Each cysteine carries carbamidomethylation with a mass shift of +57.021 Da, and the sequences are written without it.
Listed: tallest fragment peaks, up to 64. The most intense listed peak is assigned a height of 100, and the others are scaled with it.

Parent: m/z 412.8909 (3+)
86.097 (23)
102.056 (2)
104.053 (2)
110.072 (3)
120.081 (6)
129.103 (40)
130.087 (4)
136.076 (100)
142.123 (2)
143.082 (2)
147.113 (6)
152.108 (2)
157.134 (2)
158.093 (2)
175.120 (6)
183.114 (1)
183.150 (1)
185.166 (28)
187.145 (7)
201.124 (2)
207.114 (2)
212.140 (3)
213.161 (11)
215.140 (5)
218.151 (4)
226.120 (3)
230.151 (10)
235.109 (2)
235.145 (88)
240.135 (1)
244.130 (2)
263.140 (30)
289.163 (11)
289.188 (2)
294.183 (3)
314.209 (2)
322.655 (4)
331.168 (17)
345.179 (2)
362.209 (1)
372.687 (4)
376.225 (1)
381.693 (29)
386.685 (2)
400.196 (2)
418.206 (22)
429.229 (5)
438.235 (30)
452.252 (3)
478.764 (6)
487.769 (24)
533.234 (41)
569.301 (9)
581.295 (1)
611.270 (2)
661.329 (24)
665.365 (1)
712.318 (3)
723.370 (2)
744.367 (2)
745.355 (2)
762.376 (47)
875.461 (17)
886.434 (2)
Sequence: VYVLTKDEGGR
Posterior probability: 0.99
Modifications: none; Formula: C54H89N15O18; Calculated monoisotopic mass: 1235.6510 Da; Explained intensity: 85%; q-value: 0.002; Specificity: one end was not made by the enzyme; Residues the ladder does not order: none
Peak labels:
86.097 (23) immonium L/I
102.056 (2) immonium E
104.053 (2) ?
110.072 (3) ?
120.081 (6) ?
129.103 (40) ?
130.087 (4) ?
136.076 (100) immonium Y
142.123 (2) ?
143.082 (2) ?
147.113 (6) ?
152.108 (2) ?
157.134 (2) ?
158.093 (2) y1-NH3+
175.120 (6) y1+
183.114 (1) ?
183.150 (1) ?
185.166 (28) int VL-CO
187.145 (7) int LT-CO
201.124 (2) ?
207.114 (2) ?
212.140 (3) int TK-H2O
213.161 (11) int VL
215.140 (5) int LT
218.151 (4) ?
226.120 (3) ?
230.151 (10) int TK
235.109 (2) ?
235.145 (88) a2+
240.135 (1) ?
244.130 (2) int KD
263.140 (30) b2+
289.163 (11) y3+
289.188 (2) ?
294.183 (3) ?
314.209 (2) int VLT
322.655 (4) y6-NH3++
331.168 (17) y6++
345.179 (2) int TKD
362.209 (1) b3+
372.687 (4) y7-H2O++
376.225 (1) int YVL
381.693 (29) y7++
386.685 (2) ?
400.196 (2) y4-H2O+
418.206 (22) y4+
429.229 (5) y8-H2O++
438.235 (30) y8++
452.252 (3) ?
478.764 (6) y9-H2O++
487.769 (24) y9++
533.234 (41) y5+
569.301 (9) y10++
581.295 (1) ?
611.270 (2) ?
661.329 (24) y6+
665.365 (1) ?
712.318 (3) ?
723.370 (2) ?
744.367 (2) y7-H2O+
745.355 (2) y7-NH3+
762.376 (47) y7+
875.461 (17) y8+
886.434 (2) ?

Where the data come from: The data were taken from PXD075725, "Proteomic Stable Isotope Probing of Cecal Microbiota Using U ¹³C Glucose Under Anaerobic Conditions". Proteomic stable isotope probing was used to identify active members of mouse cecal microbiota that assimilate carbon from glucose. Cecal microbiota were incubated anaerobically in deoxygenated M9 medium with 100% U-13C glucose, and proteins were analysed by metaproteomics to measure 13C incorporation. The sample: organism: mouse cecal microbiota; treatment: 100% U-13C glucose labelling; medium: deoxygenated M9 medium with 0.3 g/L sodium thioglycolate; setting: anaerobic incubation. Proteolytic enzyme: trypsin. Mass spectrometer: Orbitrap Fusion Lumos. Fragmentation method: HCD.